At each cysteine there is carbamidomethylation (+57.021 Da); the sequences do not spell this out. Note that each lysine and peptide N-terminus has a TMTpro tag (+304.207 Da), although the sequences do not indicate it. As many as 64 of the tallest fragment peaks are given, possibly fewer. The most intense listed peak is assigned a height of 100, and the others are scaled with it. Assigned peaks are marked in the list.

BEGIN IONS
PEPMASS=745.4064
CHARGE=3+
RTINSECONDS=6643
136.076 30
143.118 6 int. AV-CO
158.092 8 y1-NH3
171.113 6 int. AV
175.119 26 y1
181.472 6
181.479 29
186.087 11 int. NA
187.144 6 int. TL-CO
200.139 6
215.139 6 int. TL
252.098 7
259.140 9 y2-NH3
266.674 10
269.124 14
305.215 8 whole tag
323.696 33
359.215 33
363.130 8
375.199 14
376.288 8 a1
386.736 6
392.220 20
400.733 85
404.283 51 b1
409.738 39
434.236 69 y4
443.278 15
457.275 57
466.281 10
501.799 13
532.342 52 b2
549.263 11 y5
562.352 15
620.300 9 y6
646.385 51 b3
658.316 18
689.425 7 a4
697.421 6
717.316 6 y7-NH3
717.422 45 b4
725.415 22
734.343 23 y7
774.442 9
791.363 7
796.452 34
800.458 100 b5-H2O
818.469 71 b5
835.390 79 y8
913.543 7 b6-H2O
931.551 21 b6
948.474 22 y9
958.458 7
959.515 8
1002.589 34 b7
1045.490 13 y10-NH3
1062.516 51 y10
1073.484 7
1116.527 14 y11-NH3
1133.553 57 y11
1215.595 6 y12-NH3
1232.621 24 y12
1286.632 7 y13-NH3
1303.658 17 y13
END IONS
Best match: VQNATLAVANITNADSATR
Est. probability: 99%
Mods: only the fixed ones; Intensity explained: 62%; Backbone bonds with an ion: 16 of 18; Precursor neutral mass: 2233.197 Da; Residues the ladder does not order: S16-T18

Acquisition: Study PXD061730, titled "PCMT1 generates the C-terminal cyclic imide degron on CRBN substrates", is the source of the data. The study's record names Homo sapiens and Mus musculus. Recorded for this sample: run type: fraction series; material: hippocampus; tmt channels: wild type and Crbn knockout mice (4 each); fraction: 14. The proteins were cleaved with trypsin. Instrument = Orbitrap Eclipse; fragmentation = HCD.